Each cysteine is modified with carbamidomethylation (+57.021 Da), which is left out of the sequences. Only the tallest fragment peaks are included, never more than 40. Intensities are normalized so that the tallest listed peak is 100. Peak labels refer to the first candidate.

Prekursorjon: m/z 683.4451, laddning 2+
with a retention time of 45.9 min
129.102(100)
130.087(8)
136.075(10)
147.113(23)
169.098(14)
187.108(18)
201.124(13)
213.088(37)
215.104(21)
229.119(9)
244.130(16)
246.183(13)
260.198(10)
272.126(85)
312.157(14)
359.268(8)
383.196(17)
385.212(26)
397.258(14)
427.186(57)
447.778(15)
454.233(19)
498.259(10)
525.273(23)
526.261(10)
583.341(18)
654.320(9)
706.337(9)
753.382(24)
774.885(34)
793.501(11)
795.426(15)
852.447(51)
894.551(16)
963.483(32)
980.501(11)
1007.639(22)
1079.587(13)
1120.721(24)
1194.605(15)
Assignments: y1 +K at 147.113; y2 +V at 246.183; y3 +L at 359.268; b7 at 793.501; b7(2+) at 397.258; b8 +T at 894.551; b8(2+) at 447.778; b9 +I at 1007.639; b10 +L at 1120.721; y1-H2O at 129.102; y1-NH3 at 130.087
Putative peptide: LLRPVVDTILVK 0.90
Modified residues: none; Formula: C64H116N16O16; Monoisotopic mass: 1364.8755 Da; Mass error: +0.1 ppm; Share of listed intensity explained: 28%; Cleavages seen: 5 of 11; Protein: Mitogen-activated protein kinase kinase kinase 1 (Map3k1, P53349); Location: 675-686; Neutral mass: 1364.876 Da

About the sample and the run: Biological source: Mus musculus. Experimental condition: material: keratinocytes; genotype: Cre-inducible TurboID-MAP3K1 transgenic. The digestion used trypsin. Note that the data were acquired on Orbitrap Eclipse with HCD fragmentation.